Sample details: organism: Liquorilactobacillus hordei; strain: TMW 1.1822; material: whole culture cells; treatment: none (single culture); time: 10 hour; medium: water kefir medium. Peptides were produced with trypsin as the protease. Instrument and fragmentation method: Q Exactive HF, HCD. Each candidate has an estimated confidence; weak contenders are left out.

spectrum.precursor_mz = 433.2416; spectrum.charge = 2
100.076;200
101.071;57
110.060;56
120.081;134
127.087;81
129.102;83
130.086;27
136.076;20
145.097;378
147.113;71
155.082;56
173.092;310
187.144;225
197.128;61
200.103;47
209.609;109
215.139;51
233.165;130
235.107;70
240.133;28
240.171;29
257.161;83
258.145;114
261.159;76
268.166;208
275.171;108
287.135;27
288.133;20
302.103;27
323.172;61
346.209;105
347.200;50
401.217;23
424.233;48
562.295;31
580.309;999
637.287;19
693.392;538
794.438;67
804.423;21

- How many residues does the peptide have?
  A total of 8 residues.

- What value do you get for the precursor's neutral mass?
  By the relation M = (m/z − 1.00728) × 2, M is 864.469 Da.

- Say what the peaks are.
  147.11: y1 +K; 275.17: y2 +Q; 346.21: y3 +A; 580.31: y5 +FS; 693.39: y6 +I; 347.20: y6^2; 794.44: y7 +T; 173.09: b2 +AT; 129.10: y1-H2O; 130.09: y1-NH3; 257.16: y2-H2O; 258.15: y2-NH3; 562.30: y5-H2O; 155.08: b2-H2O; 268.17: b3-H2O; 145.10: a2; 424.23: parent-H2O^2; 187.14: internal TI-CO; 197.13: internal TI-H2O; 200.10: internal AQ; 215.14: internal TI; 233.17: internal IF-CO; 235.11: internal FS; 261.16: internal IF; 287.14: internal SAQ; 101.07: imm Q; 120.08: imm F

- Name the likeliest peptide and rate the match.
  ATIFSAQK
Estimated probability: 0.99